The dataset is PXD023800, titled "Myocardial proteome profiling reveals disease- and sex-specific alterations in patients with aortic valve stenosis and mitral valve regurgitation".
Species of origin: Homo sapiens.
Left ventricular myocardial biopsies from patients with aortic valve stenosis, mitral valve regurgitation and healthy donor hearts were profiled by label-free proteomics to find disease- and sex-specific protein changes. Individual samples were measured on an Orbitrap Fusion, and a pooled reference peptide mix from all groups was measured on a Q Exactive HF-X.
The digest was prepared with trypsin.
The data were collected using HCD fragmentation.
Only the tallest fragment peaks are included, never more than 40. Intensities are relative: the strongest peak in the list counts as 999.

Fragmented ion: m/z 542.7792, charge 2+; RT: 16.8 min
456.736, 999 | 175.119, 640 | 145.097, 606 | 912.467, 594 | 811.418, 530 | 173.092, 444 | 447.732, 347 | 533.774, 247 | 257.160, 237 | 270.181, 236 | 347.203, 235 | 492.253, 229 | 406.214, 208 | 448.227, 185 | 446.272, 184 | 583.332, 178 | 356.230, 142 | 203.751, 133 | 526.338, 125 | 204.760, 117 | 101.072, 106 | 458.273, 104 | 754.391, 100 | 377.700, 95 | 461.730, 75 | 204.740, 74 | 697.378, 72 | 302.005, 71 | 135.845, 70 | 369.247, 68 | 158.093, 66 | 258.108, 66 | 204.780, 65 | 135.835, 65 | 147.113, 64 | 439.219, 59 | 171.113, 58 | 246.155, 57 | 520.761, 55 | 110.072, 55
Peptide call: TATGGNHVTAR 0.99
Modifications: none
Formula: C43H73N17O16
Monoisotopic mass: 1083.5421 Da
Mass error: +1.6 ppm
Matched intensity: 75%
Bond coverage: 10 of 10
Species: Homo sapiens
Neutral mass: 1083.544 Da
Cleavage: one end was not made by the enzyme
Order not shown by the fragments: none
Explained peaks:
- y(1), 175.119
- y(2), 246.155
- y(3), 347.203
- y(4), 446.272
- y(5), 583.332
- y(6), 697.378
- y(7), 754.391
- y(7)²⁺, 377.700
- y(8), 811.418
- y(8)²⁺, 406.214
- y(9), 912.467
- y(9)²⁺, 456.736
- y(10)²⁺, 492.253
- b(2), 173.092
- y(1)-NH3, 158.093
- y(9)-H2O²⁺, 447.732
- y(9)-NH3²⁺, 448.227
- a(2), 145.097
- prec-H2O²⁺, 533.774
- Imm-H, 110.072